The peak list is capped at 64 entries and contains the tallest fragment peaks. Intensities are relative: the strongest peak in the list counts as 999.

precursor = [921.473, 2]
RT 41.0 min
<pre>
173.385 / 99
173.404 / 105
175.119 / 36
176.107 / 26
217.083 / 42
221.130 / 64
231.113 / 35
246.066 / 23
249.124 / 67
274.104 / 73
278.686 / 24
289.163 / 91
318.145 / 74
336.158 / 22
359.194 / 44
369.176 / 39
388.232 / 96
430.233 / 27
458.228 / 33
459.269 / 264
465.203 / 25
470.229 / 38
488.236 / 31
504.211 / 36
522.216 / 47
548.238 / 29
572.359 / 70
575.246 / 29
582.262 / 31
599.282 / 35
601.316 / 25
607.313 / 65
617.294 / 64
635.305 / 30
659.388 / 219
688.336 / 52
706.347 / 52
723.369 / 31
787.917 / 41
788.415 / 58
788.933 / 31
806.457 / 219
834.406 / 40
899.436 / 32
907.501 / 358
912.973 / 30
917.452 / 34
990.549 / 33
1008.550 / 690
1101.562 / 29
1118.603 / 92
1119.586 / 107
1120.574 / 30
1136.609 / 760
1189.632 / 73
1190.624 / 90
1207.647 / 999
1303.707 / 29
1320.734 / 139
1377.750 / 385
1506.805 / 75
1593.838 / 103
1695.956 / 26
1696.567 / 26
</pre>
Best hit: FTSQ[Deamidated]GLAQTTFSIAVNR
Confidence in the match: near certain, 99%
Molecular formula: C81H128N22O27 | Calculated mass: 1840.9319 Da | Explained intensity: 87% | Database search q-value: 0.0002 | From protein: Single-stranded DNA-binding protein (ssb, A0A0D8FW67) | Taxon: Ferrimicrobium acidiphilum
Peak identities:
  175.12 y1
  217.08 internal-SQ[Deamidated]
  221.13 a2
  231.11 b2-18
  249.12 b2
  274.10 internal-SQ[Deamidated]G
  289.16 y2
  318.15 b3-18
  336.16 b3
  388.23 y3
  459.27 y4
  465.20 b4
  504.21 b5-18
  522.22 b5
  572.36 y5
  607.31 a6
  617.29 b6-18
  635.31 b6
  659.39 y6
  688.34 b7-18
  706.35 b7
  788.42 y15-18(2+)
  806.46 y7
  834.41 b8
  907.50 y8
  912.97 parent-17(2+)
  917.45 b9-18
  990.55 y9-18
  1008.55 y9
  1118.60 y10-18
  1119.59 y10-17
  1136.61 y10
  1189.63 y11-18
  1190.62 y11-17
  1207.65 y11
  1303.71 y12-17
  1320.73 y12
  1377.75 y13
  1506.81 y14
  1593.84 y15

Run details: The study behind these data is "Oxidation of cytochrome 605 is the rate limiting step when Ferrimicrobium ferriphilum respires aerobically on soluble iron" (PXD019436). Biological source: Ferrimicrobium acidiphilum DSM 19497. Recorded for this sample: run type: fraction series; strain: DSM 19497; material: cells; fraction: basic reverse phase fraction 02. Enzymatic digestion was performed using trypsin. Instrument = Orbitrap Fusion; fragmentation = HCD.